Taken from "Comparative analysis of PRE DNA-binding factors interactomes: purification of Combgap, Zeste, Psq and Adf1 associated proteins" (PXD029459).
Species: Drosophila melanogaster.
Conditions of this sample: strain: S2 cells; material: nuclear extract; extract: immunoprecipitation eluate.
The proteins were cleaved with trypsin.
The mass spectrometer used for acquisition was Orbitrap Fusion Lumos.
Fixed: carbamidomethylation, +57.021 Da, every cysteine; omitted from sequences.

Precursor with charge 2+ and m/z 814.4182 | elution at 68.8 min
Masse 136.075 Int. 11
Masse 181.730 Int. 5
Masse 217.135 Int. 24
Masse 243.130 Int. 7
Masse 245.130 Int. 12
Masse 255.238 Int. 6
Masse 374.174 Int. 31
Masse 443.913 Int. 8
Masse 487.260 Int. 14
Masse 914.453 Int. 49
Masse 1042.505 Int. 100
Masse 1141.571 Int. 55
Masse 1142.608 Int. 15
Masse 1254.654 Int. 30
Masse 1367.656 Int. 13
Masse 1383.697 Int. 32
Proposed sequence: MLELVQTWAYAFR
Match confidence: strong, 90%
Elemental formula: C77H114N18O19S | Precursor error: -0.6 ppm | Share of listed intensity explained: 87% | Bond coverage: 5 of 12 | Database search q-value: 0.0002 | Protein's organism: Drosophila melanogaster | Precursor neutral mass: 1626.822 Da | Residues the ladder does not order: M1-L2, T7-R13
Labelled peaks: Imm-Y = 136.075, a2 = 217.135, b2 = 245.130, b3 = 374.174, b4 = 487.260, y7 = 914.453, y8 = 1042.505, y9 = 1141.571, y10 = 1254.654, y11 = 1383.697